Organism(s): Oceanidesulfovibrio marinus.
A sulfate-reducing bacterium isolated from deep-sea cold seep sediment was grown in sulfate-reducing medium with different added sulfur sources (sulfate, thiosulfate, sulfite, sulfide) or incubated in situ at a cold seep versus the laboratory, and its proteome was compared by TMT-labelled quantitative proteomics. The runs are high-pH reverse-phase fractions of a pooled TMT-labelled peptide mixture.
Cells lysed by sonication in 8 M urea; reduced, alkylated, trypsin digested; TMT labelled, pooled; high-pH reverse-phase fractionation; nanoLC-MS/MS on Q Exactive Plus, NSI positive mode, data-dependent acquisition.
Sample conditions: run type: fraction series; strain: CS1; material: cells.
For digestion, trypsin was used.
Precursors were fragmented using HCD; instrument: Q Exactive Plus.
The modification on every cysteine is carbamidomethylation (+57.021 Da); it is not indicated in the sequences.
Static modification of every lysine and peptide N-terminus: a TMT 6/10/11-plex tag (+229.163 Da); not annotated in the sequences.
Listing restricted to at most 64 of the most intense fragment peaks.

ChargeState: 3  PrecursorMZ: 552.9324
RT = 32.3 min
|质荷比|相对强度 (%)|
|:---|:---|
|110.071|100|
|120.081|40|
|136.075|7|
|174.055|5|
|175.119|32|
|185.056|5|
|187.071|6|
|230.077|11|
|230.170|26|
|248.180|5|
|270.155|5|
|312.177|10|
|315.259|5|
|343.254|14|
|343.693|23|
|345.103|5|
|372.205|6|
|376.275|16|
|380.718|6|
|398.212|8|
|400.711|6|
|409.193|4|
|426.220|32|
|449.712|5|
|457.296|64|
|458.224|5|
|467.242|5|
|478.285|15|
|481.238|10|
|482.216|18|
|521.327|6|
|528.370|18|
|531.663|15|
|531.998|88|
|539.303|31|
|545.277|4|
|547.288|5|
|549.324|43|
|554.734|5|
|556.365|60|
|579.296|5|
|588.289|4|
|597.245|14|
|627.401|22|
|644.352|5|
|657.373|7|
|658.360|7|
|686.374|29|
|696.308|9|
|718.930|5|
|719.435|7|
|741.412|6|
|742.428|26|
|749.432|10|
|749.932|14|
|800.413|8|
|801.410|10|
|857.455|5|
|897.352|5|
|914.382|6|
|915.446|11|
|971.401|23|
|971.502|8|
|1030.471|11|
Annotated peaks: 175.119: y1 +R, 482.216: y3 +CF, 597.245: y4 +D, 696.308: y5 +V, 914.382: y6 +W[+31.9898], 971.401: y7 +G, 554.734: y8++ +H, 478.285: b2 +FT, 549.324: b3 +A, 686.374: b4 +H, 343.693: b4++, 372.205: b5++ +G, 481.238: b6++ +W[+31.9898], 588.289: b8++ +VD, 897.352: y6-NH3, 521.327: a3, 110.071: immonium H, 120.081: immonium F, 230.170: whole tag
Likeliest peptide: FTAHGW[+31.9898]VDCFR 90%
Modifications: dioxidation on W6
Formula: C72[13C]4H106N19[15N]O20S
Mass error: +2.2 ppm
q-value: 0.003
Protein's organism: Oceanidesulfovibrio marinus
Neutral mass: 1655.775 Da